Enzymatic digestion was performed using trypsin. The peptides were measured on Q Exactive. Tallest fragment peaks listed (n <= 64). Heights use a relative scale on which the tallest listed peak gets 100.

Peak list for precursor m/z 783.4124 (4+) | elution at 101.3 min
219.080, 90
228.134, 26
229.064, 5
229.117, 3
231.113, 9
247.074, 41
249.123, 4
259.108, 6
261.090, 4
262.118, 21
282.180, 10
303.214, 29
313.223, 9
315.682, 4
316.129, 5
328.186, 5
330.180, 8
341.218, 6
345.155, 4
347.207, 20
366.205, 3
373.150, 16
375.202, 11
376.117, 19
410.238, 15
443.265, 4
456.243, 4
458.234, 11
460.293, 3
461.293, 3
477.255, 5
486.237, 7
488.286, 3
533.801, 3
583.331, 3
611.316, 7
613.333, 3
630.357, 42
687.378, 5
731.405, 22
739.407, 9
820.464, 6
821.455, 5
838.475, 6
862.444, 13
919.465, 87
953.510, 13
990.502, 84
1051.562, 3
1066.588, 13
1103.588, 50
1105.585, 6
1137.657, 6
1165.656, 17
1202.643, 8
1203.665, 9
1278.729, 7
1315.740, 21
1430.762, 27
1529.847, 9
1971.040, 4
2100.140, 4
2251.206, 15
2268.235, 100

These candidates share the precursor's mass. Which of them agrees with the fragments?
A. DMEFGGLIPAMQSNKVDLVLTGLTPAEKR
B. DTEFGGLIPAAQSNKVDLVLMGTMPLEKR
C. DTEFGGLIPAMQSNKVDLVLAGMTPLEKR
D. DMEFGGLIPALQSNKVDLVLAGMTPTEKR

D
Number of matched b and y ions: 5 for A, 1 for B, 2 for C and 16 for D.

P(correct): 0.99
Matched peaks: y21 2268.235 | a2 219.080 | y8 919.465 | y9 990.502 | y10 1103.588 | y5 630.357 | b2 247.074 | y2 303.214 | y13 1430.762 | int GGL 228.134 | y6 731.405 | int FGG 262.118 | y12 1315.740 | b3 376.117 | int PALQ 410.238 | y7 862.444 | int QSNK 458.234 | int FGGL 375.202 | int IPA 282.180 | y14 1529.847 | int PALQSN 611.316 | int GGLI 341.218 | y15-H2O^2+ 820.464 | b2-H2O 229.064 | int VDL 328.186 | int ME 261.090 | y5^2+ 315.682 | int PTEK 456.243 | y19 2100.140 | int DL 229.117 | y6^2+ 366.205 | y5-NH3 613.333